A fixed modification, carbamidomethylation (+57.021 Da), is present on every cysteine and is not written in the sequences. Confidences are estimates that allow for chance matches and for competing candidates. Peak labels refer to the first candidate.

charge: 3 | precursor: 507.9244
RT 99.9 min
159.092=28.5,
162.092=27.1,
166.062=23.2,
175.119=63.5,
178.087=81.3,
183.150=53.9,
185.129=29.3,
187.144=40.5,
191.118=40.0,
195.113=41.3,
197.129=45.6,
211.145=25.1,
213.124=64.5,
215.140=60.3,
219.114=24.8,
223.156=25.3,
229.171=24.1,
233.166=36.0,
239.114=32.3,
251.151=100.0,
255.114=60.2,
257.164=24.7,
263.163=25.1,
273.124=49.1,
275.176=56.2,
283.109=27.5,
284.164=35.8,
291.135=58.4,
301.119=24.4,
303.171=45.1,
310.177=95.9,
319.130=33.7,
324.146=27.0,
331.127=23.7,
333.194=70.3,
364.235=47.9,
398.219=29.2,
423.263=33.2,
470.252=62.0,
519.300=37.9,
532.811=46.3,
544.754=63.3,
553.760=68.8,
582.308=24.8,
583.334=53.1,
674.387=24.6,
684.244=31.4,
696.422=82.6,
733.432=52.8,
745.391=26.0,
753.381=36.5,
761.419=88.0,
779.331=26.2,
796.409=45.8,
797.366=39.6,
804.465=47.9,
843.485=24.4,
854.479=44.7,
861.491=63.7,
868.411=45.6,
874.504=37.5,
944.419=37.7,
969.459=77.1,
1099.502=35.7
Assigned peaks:
310.177 y2
423.263 y3
753.381 y6
868.411 y7
969.459 y8
553.760 y9(2+)
303.171 b2
1099.502 b9
544.754 y9-18(2+)
275.176 a2
Peptide: [+42.0106]-IFLHTDTNDLYK [85%]; or anything else [15%]
Mods: acetylation on the N-terminus | Formula: C70H104N16O22 | Intensity explained: 20% | Protein: CRAL-TRIO domain-containing protein (A0A8R2AJ51) | Protein positions: 223-234 | Species: Bombyx mori | Neutral mass: 1520.751 Da | Residues whose order the peaks leave open: I1-F2, T7-D9, Y11-K12

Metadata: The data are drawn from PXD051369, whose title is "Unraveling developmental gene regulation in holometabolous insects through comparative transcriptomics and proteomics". The sample originates from Bombyx mori. Recorded for this sample: material: whole animal; time: pupa, day 3 post-pupation; stage: pupa. Protease used: trypsin. The mass spectrometer used was Orbitrap Exploris 480, with HCD as the fragmentation method.